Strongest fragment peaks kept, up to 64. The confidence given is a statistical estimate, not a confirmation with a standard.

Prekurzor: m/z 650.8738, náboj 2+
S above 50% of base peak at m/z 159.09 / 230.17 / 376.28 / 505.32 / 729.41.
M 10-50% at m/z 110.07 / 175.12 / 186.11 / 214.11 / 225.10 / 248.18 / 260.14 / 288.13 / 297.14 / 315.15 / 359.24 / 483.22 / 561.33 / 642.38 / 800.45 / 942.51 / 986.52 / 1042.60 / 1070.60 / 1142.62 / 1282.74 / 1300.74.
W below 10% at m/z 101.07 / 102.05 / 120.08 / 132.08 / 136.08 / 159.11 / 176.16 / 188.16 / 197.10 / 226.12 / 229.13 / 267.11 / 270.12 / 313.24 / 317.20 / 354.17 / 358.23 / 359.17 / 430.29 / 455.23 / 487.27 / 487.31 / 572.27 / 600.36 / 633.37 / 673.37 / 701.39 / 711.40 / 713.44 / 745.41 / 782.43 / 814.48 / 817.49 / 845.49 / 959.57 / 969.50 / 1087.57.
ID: (+229.16)-QELINDIAR, probability 0.75
Precursor neutral mass: 1299.733 Da
Fragment assignments:
  101.07 imm. Q
  102.05 imm. E
  175.12 y1
  229.13 y2-NH3
  230.17 whole tag
  358.23 b1
  359.24 y3
  487.27 b2
  600.36 b3
  713.44 b4
  814.48 y7
  942.51 b6
  1300.74 parent

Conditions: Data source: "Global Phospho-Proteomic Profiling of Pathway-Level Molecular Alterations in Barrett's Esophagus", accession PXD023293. The material is from Homo sapiens. Conditions of this sample: material: esophageal biopsy; multiplexed: Barrett's esophagus, paired adjacent normal and non-Barrett's control biopsies. Protease for the digest: trypsin. Instrument used: Q Exactive HF-X. Fragments with a clear isotope pattern were recalculated as singly charged ions.